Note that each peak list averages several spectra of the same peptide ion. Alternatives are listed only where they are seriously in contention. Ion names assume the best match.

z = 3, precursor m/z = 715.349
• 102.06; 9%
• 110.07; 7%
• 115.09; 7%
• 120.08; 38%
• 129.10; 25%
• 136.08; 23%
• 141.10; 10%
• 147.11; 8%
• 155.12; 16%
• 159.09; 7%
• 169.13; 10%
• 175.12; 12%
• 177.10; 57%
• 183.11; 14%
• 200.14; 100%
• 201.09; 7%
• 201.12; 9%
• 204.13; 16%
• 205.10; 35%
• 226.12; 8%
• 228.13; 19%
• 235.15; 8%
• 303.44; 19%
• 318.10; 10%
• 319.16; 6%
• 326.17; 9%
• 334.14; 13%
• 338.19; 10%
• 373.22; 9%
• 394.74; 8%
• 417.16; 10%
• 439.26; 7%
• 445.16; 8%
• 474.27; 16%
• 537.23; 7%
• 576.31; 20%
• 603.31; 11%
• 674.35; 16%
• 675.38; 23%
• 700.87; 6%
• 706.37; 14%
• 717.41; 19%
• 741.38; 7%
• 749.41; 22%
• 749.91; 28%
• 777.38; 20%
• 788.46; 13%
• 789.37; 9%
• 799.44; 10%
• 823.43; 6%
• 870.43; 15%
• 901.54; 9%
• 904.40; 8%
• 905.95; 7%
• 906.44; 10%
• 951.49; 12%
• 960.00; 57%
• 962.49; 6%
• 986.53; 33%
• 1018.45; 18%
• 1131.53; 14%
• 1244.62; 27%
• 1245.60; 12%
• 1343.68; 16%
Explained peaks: y(1) +K (147.11); y(2) +G (204.13); y(3) +N(deam) (319.16); y(5) +AM(ox) (537.23); y(14)²⁺ (777.38); y(16)²⁺ +SV (870.43); y(17)²⁺ +A (905.95); b(2) +GF (205.10); b(3) +E (334.14); y(1)-H2O (129.10); a(2) (177.10); imm. E (102.06); imm. F (120.08); y(17)²⁺ 13C (906.44)
Matches: {"GFEASVTLDNAFNKLAM(ox)N(deam)GK": 0.90}
Chemical formula: C93H146N24O32S; Calculated monoisotopic mass: 2143.0256 Da; Share of listed intensity explained: 25%

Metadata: The origin of the sample is Escherichia coli. Peptide fragmentation: HCD.